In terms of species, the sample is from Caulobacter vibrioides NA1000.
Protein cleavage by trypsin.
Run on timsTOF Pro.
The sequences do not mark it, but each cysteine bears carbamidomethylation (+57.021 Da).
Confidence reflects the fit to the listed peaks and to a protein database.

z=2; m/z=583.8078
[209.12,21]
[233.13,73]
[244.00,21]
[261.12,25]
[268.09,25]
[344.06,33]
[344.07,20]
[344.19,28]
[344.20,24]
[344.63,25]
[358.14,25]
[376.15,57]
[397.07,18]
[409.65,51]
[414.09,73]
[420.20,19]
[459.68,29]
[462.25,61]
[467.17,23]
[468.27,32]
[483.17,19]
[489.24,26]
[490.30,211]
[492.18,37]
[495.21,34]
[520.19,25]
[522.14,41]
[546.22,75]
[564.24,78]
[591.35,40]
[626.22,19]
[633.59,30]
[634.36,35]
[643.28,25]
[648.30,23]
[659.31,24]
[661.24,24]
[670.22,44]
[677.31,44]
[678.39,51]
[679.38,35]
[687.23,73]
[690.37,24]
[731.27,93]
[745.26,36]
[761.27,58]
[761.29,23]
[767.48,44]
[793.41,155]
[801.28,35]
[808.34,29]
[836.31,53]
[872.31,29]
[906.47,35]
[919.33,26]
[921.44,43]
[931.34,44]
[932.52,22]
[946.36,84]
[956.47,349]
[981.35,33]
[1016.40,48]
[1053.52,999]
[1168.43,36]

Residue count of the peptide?
10 amino acid residues.

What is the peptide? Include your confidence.
IPYDSTPFVK (confident)

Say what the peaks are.
internal-PY-CO 233.13, internal-PY 261.12, internal-PFV 344.20, internal-PYD 376.15, y4 490.30, y5 591.35, b6-H2O 659.31, b6 677.31, y7 793.41, b8 921.44, y8 956.47, y9 1053.52

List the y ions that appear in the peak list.
y4, y5, y7, y8 and y9.

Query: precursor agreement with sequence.
Calculated m/z: 583.8082; error: -0.8 ppm.